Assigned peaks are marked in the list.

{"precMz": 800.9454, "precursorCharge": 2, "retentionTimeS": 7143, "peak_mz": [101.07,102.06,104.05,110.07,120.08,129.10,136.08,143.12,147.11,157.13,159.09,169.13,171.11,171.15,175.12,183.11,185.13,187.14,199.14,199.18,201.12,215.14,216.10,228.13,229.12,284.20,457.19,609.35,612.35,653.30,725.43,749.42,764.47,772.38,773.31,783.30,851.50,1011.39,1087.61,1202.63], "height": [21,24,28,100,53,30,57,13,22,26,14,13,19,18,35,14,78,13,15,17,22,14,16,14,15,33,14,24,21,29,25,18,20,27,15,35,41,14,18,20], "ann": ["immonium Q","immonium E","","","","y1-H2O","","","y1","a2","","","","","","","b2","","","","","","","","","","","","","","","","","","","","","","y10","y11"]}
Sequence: IALTDN(+0.98)SVIEQVLGK (0.45); IALTDNSVIEQ(+0.98)VLGK (0.15)
Neutral mass: 1599.876 Da

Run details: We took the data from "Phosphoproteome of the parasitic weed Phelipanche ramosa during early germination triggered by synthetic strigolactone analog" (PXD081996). The sample: organism: Phelipanche ramosa; material: seeds. Digestion was done with trypsin. For these measurements the instrument was Orbitrap Exploris 240 and fragmentation was done by HCD.